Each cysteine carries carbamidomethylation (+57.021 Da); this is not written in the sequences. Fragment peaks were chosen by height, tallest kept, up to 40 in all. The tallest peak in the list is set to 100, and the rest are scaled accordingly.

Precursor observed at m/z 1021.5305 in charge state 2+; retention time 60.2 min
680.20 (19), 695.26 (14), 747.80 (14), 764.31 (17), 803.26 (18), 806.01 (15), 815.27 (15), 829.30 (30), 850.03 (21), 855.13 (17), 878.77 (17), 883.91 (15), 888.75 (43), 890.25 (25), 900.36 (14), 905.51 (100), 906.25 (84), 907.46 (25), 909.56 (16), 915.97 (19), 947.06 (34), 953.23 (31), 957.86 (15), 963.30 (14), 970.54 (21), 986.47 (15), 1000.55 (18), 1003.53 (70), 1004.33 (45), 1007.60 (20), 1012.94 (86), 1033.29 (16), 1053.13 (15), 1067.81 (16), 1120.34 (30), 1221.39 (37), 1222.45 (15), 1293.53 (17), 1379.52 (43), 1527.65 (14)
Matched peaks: 680.20 = y6, 905.51 = y8, 1033.29 = y9, 1120.34 = y10, 1221.39 = y11, 1379.52 = y13, 850.03 = y16²⁺, 900.36 = y17²⁺, 803.26 = b8-H2O, 1222.45 = y11 isotope
Best candidate: EITTAFSATSKPQGTAYLR
Estimated confidence: near certain
Chemical formula: C90H144N24O30
Calculated mass: 2041.0480 Da
Precursor error: -0.8 ppm
Bonds covered: 8 of 18
Observed mass: 2041.046 Da
Residues the ladder does not order: E1-I2, T4-F6, S7-A8, P12-Q13, G14-R19

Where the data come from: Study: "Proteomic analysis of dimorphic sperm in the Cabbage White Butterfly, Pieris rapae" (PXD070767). The sample was prepared from Pieris rapae rapae. Sample conditions: health: wild-caught adult male. enzyme=trypsin. Spectra were acquired by CID fragmentation; the instrument was Orbitrap Fusion Lumos. MS2 resolution: low (0.5 m/z tolerance).